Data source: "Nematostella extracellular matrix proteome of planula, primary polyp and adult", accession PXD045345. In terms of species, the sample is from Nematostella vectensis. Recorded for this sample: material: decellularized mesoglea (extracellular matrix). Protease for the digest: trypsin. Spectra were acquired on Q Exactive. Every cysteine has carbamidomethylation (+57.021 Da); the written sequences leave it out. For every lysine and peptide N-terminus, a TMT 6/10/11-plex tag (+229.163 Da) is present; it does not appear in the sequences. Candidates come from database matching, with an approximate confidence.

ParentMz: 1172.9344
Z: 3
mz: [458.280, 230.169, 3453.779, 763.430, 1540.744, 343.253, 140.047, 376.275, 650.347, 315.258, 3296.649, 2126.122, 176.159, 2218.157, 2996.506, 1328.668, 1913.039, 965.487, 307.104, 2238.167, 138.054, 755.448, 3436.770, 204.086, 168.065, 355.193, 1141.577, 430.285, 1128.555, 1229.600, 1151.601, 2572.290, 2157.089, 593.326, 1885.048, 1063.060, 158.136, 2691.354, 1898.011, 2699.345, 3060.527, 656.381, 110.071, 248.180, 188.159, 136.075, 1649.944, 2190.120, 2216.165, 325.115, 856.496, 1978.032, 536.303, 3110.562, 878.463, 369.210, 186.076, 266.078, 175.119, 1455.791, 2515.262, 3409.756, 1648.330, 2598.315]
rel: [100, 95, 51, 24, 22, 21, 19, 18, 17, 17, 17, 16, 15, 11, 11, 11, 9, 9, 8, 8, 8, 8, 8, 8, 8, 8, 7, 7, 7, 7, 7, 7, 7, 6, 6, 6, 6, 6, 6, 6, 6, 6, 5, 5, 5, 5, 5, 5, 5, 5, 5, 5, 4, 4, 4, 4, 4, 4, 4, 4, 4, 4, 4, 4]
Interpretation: IDPTVTM[Oxidation]MQVEEKPDVTYSDIGGCK
P(correct): 55%
Other possibilities: IDPTVTMM[Oxidation]QVEEKPDVTYSDIGGCK 45%
These differ only in where the modification sits.
Source protein: 26S proteasome regulatory subunit 7 (NEMVEDRAFT_v1g189255, A7SFJ3)
Residues: 158-182
Species: Nematostella vectensis
Measured neutral mass: 3515.781 Da
Peak identities (first sequence):
imm. Y: 136.08
intact tag: 230.17
a1: 315.26
b1: 343.25
y1: 376.28
a2: 430.29
b2: 458.28
y2: 536.30
y3: 593.33
y4: 650.35
b4: 656.38
b5: 755.45
y5: 763.43
b6: 856.50
y6: 878.46
y7: 965.49
y8: 1128.56
precursor-CH4SO³⁺: 1151.60
y9: 1229.60
y10: 1328.67
y12: 1540.74
y13: 1898.01
b13-CH4SO: 1913.04